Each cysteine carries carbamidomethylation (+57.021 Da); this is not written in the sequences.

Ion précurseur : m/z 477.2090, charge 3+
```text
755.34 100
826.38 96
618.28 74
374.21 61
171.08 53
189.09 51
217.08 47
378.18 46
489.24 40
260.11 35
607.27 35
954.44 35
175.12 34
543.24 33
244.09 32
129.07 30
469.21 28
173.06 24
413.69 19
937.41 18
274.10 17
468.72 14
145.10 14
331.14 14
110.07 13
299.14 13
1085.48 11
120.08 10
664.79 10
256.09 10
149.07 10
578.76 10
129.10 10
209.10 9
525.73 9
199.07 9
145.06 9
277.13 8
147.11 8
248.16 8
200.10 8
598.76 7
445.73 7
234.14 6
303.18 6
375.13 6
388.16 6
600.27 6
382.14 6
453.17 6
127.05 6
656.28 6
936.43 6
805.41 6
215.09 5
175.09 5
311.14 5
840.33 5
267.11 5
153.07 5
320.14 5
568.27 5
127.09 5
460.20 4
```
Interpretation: TDGAMQAHEDAQR
Match probability: 0.99
Competing matches: none
Monoisotopic mass: 1428.6052 Da | Precursor mass error: -0.0 ppm | Matched intensity: 83% | Backbone bonds with an ion: 12 of 12 | Taxon: Homo sapiens | Observed mass: 1428.605 Da | Order taken from the database: none
Peak annotations: {"110.07": "imm(H)", "129.07": "GA internal", "145.06": "DG-CO internal", "173.06": "DG internal", "175.12": "y1", "189.09": "a2", "199.07": "b2-H2O", "200.10": "QA internal", "209.10": "AH internal", "217.08": "b2", "244.09": "DGA internal", "256.09": "b3-H2O", "260.11": "MQ internal", "267.11": "HE internal", "274.10": "b3", "303.18": "y2", "331.14": "AMQ internal", "374.21": "y3", "375.13": "DGAM internal", "378.18": "y6++", "382.14": "HED internal", "388.16": "GAMQ internal", "413.69": "y7++", "453.17": "AHED internal", "468.72": "y8-H2O++", "469.21": "y8-NH3++", "489.24": "y4", "543.24": "y9++", "578.76": "y10++", "598.76": "y11-NH3++", "600.27": "y5-H2O", "607.27": "y11++", "618.28": "y5", "656.28": "y12-NH3++", "664.79": "y12++", "755.34": "y6", "826.38": "y7", "936.43": "y8-H2O", "937.41": "y8-NH3", "954.44": "y8", "1085.48": "y9"}

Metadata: The biological material was derived from Homo sapiens. Recorded for this sample: clinical group: histologically normal; time: adult; material: retina; extract: SDS-PAGE gel protein fractionation; method: gel fractionation, LTQ Orbitrap Elite; fraction: 03. Proteins were subjected to digestion with trypsin. Ions fragmented via HCD.